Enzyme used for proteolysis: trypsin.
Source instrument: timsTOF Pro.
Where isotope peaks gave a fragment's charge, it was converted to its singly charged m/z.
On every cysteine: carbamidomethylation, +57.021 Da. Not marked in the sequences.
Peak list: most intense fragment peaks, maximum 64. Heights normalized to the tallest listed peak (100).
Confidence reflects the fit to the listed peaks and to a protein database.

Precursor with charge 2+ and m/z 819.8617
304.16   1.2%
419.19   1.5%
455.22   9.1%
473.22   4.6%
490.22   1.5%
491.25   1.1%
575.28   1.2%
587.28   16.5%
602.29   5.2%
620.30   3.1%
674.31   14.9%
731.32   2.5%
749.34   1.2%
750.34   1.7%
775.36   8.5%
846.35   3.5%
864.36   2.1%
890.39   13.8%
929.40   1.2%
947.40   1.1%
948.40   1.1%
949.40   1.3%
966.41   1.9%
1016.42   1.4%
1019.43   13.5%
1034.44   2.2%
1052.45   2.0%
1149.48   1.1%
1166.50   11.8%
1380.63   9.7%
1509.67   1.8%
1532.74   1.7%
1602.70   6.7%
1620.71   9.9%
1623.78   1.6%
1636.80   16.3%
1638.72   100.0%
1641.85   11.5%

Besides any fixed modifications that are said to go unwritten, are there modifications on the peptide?
Yes, hydroxyisobutyrylation on K3.

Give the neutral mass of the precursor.
The neutral mass is 1637.709 Da, from (m/z − 1.00728) × 2.

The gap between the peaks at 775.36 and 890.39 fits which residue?
A residue mass of 115.03, that of aspartate (D), matches the observed gap of 115.03.

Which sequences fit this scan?
EEK[hydroxyisobutyryl]FEDTSPADER
Confidence: 90%

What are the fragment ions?
1638.72 is precursor, 587.28 is y5, 674.31 is y6, 890.39 is y8, 1019.43 is y9, 1166.50 is y10, 1380.63 is y11, 455.22 is b3-H2O, 775.36 is y7, 602.29 is b4-H2O, 473.22 is b3, 846.35 is b6-H2O, 620.30 is b4, 731.32 is b5-H2O, 1034.44 is b8-H2O, 864.36 is b6, 1052.45 is b8, 1509.67 is y12, 419.19 is y3, 490.22 is y4, 949.40 is b7-H2O 13C2, 749.34 is b5, 304.16 is y2, 948.40 is b7-H2O 13C, 947.40 is b7-H2O, 491.25 is int. EK[hydroxyisobutyryl]F

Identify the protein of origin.
Heat shock protein 75 kDa, mitochondrial (Trap1, Q9CQN1), residues 563 to 575.

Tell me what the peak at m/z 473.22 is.
Ion b3 is the peak at m/z 473.22: the first 3 residues (EEK), charge 1+.

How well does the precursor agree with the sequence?
Taking 819.8601 as the calculated m/z, the error equals +1.9 ppm.

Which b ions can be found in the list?
b3, b4, b5, b6 and b8.